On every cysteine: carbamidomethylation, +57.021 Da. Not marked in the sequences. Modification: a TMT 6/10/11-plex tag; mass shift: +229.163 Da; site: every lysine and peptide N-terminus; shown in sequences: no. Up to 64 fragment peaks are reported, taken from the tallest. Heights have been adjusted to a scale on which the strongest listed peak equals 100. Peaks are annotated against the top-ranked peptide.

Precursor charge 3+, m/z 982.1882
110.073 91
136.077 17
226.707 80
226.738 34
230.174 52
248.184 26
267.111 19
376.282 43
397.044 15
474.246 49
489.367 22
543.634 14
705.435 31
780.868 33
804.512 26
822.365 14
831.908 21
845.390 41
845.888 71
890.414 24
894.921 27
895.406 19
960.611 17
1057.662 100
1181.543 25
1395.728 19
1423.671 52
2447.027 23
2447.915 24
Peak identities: {"imm(H)": 110.073, "imm(Y)": 136.077, "whole tag": 230.174, "int. EH": 267.111, "y1": 376.282, "b2": 474.246, "y2": 489.367, "y4": 705.435, "b12(2+)": 780.868, "y5": 804.512, "b13(2+)": 845.390, "b13(2+) 13C": 845.888, "b6": 890.414, "b14(2+)": 894.921, "y7": 960.611, "y8": 1057.662, "b9": 1181.543, "b11": 1423.671}
Match: EN(+0.98)TEGEYAGLEHEVVPGVVESLK - very high
Calculated monoisotopic mass: 2943.5119 Da
Error: +10.5 ppm
Bonds covered: 13 of 22
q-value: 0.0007
Order not fixed by the main ion series: E1-N2, T3-E6, Y7-G9, L10-E11, G17-V18, E20-S21

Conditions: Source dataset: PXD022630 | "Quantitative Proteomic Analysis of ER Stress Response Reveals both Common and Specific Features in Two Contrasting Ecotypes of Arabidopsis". This one is from Arabidopsis thaliana. Sample details: material: whole seedlings. Digestion enzyme: trypsin. Data were collected with HCD fragmentation on Q Exactive.